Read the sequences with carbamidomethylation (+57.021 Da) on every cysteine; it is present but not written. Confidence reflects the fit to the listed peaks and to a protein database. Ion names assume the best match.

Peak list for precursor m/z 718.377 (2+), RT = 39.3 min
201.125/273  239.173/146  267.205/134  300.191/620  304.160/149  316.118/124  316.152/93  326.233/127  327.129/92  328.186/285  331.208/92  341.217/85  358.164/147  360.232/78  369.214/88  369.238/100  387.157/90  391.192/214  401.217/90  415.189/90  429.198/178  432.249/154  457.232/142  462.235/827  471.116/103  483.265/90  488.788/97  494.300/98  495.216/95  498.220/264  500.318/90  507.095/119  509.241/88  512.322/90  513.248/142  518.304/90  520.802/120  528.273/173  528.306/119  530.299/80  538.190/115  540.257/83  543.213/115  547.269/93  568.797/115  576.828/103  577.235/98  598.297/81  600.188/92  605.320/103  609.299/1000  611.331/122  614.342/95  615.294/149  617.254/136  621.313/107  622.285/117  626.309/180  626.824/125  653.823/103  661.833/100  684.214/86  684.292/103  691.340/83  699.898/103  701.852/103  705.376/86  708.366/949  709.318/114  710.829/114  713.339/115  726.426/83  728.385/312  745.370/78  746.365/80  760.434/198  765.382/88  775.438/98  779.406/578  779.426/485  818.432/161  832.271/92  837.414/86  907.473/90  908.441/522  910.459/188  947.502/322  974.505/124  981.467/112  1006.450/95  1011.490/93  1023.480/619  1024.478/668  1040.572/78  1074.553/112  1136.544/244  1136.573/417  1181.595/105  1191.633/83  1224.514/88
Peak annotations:
304.160 → y2 +ER
391.192 → y3 +S
462.235 → y4 +A
609.299 → y5 +F
708.366 → y6 +V
779.406 → y7 +A
908.441 → y8 +E
1023.480 → y9 +D
1136.544 → y10 +I
201.125 → b2 +SL
300.191 → b3 +V
528.306 → b5 +ID
728.385 → b7 +EA
974.505 → b9 +VF
691.340 → y6-NH3
1006.450 → y9-NH3
328.186 → internal VID
358.164 → internal IDE
429.198 → internal IDEA
457.232 → internal VIDE
1024.478 → y9 iso1
Proposed sequence: SLVIDEAVFASER (near certain)
Mods: none | Elemental formula: C63H102N16O22 | Backbone bonds with an ion: 10 of 12 | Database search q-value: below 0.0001 | Protein match: Peptidase, M16 family (CCNA_03699, A0A0H3CC94) | Protein's organism: Caulobacter vibrioides | Precursor neutral mass: 1434.739 Da | Stretches of unproven order: S1-L2, E12-R13

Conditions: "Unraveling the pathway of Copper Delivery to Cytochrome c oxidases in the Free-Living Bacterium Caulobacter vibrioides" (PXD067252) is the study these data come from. The biological source of the sample is Caulobacter vibrioides NA1000. Recorded for this sample: strain: NA1000; material: whole cells. Digestion was done with trypsin. Tandem mass spectra were obtained on timsTOF Pro.